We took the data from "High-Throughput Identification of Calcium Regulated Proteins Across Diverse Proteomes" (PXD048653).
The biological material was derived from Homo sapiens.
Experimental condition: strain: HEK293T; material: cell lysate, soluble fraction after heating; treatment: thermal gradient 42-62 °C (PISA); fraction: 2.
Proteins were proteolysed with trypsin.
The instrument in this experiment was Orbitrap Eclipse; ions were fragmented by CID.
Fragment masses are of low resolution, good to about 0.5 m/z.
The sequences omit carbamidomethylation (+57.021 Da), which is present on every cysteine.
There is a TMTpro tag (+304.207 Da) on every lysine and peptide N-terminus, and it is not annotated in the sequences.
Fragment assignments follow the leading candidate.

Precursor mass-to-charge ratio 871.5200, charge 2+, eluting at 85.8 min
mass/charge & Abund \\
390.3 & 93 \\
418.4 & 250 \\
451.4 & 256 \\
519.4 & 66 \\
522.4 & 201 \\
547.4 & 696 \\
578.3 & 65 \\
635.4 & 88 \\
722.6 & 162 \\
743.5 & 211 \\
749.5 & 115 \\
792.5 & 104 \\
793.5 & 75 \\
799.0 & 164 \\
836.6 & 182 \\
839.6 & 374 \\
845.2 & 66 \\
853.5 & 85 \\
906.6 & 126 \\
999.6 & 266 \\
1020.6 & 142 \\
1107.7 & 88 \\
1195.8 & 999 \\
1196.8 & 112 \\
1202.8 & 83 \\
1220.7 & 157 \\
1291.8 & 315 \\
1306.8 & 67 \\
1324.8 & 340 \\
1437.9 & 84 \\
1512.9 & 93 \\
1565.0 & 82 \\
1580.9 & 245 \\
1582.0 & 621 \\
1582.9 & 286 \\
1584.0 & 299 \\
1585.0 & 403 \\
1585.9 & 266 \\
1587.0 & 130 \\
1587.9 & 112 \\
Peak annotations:
* 390.3 = a1
* 418.4 = b1
* 451.4 = y1
* 519.4 = a2
* 522.4 = y2
* 547.4 = b2
* 635.4 = y3
* 722.6 = y4
* 743.5 = b4
* 836.6 = y5
* 906.6 = b5
* 999.6 = y6
* 1020.6 = b6
* 1107.7 = b7
* 1195.8 = y8
* 1196.8 = y8 M+1
* 1202.8 = b8-H2O
* 1220.7 = b8
* 1291.8 = b9
* 1306.8 = y9-H2O
* 1324.8 = y9
Top hit: LEPVYNSLAK
How sure: 0.99
PTMs: only the fixed ones
Molecular formula: C68[13C]14H134N14[15N]4O22
Precursor mass error: -1.0 ppm
Intensity explained: 57%
Bonds covered: 8 of 9
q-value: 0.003
Protein's organism: Homo sapiens
Neutral mass: 1741.025 Da
Termini: one end was not made by the enzyme
Residues the ladder does not order: P3-V4